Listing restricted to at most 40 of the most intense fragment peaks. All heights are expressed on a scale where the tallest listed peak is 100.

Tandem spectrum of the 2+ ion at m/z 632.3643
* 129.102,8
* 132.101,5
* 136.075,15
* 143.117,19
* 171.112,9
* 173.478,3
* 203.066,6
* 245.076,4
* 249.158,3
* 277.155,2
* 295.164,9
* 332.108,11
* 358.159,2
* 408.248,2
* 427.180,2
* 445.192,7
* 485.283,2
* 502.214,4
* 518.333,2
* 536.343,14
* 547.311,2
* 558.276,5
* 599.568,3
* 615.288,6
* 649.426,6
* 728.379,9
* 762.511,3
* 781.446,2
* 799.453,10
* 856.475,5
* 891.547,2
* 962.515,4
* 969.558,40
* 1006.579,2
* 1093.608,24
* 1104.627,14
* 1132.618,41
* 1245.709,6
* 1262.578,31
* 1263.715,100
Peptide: AVSDELIKLYL - 0.99
Modified residues: none
Mass error: +1.5 ppm
Share of listed intensity explained: 81%
Protein match: Translation initiation factor eIF2B subunit alpha (EIF2B1, Q14232)
Protein's organism: Homo sapiens
Precursor neutral mass: 1262.714 Da
Explained peaks:
132.101 → y1
295.164 → y2
408.248 → y3
536.343 → y4
649.426 → y5
762.511 → y6
891.547 → y7
1006.579 → y8
1093.608 → y9
547.311 → y9++
171.112 → b2
502.214 → b5
728.379 → b7
856.475 → b8
969.558 → b9
485.283 → b9++
1132.618 → b10
277.155 → y2-H2O
518.333 → y4-H2O
143.117 → a2
1104.627 → a10
1263.715 → prec
203.066 → internal SD
245.076 → internal DE
332.108 → internal SDE
358.159 → internal DEL
445.192 → internal SDEL
136.075 → imm. Y

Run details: Sample species: Homo sapiens. Sample conditions: run type: fraction series; strain: SK-N-MC expressing HLA-A*02:01; material: cells; health: Ewing sarcoma; treatment: untreated; extract: HLA class I peptides (bb7.2 immunoprecipitation); fraction: 10. The samples were not digested with a protease. The instrument used was Orbitrap Fusion.